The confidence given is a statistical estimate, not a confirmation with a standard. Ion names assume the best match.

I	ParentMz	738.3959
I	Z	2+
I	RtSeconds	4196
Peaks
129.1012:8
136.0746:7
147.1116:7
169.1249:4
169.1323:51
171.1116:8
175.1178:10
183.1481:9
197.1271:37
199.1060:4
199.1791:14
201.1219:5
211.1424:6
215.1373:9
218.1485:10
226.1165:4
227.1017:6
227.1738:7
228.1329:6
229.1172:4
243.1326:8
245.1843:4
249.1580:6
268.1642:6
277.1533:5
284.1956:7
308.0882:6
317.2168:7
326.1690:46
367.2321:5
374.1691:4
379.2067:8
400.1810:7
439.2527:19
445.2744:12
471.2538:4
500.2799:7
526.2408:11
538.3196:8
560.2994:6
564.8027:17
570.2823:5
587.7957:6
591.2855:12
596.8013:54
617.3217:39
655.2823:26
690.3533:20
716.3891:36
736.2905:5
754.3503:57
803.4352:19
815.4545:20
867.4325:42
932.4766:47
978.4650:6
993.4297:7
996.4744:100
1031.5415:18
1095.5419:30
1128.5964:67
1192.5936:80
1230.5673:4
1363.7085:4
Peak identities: y1 = 175.1178, y3 = 379.2067, y4 = 526.2408, y5 = 655.2823, y6 = 754.3503, y7 = 867.4325, y8 = 996.4744, y9 = 1095.5419, y10 = 1192.5936, y10 2+ = 596.8013, b2 = 171.1116, b3 = 284.1956, y5-CH4SO = 591.2855, y6-CH4SO = 690.3533, y7-CH4SO = 803.4352, y8-CH4SO = 932.4766, y8-H2O = 978.4650, y9-CH4SO = 1031.5415, y10-CH4SO = 1128.5964, y10-CH4SO 2+ = 564.8027, y10-H2O 2+ = 587.7957, int(GIP) = 268.1642, int(PVE) = 326.1690, int(GIPV) = 367.2321, int(IPVE) = 439.2527, int(PVEIV) = 538.3196
Proposed peptide: IGIPVEIVEM(+15.99)GFR
Chance of being right: 99%
Runners-up: none
Error: -5.5 ppm
Share of listed intensity explained: 65%
Bonds covered: 10 of 12
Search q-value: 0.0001
Measured neutral mass: 1474.777 Da
Order not shown by the fragments: I1-G2, G11-F12

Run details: The protease used was trypsin. MS instrument: Orbitrap Fusion Lumos | fragmentation: HCD.